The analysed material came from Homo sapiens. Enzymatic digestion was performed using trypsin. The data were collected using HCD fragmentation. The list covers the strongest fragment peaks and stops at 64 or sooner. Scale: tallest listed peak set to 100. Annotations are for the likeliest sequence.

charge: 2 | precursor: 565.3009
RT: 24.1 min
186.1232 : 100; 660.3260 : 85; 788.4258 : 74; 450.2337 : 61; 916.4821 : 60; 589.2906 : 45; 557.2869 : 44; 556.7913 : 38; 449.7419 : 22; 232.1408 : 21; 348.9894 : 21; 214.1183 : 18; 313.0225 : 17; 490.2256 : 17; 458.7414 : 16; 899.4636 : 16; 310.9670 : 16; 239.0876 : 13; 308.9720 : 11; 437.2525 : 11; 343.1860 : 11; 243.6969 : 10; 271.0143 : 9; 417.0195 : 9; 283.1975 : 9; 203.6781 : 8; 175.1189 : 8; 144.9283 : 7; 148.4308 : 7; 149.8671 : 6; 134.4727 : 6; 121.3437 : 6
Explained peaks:
* 175.12 = y1 +R
* 232.14 = y2 +G
* 490.23 = y4 +EE
* 589.29 = y5 +V
* 660.33 = y6 +A
* 788.43 = y7 +K
* 916.48 = y8 +Q
* 458.74 = y8²⁺
* 214.12 = b2 +NV
* 449.74 = b8²⁺
* 899.46 = y8-NH3
* 450.23 = y8-NH3²⁺
* 186.12 = a2
* 556.79 = parent-NH3²⁺
Putative peptide: NVQKAVEEGR (99%)
Modified residues: none; Elemental formula: C46H80N16O17; Calculated mass: 1128.5887 Da; Source protein: Glycerol kinase 2 (GK2, Q14410); Protein positions: 163-172; Protein's organism: Homo sapiens; Measured neutral mass: 1128.587 Da; Residues whose order the peaks leave open: N1-V2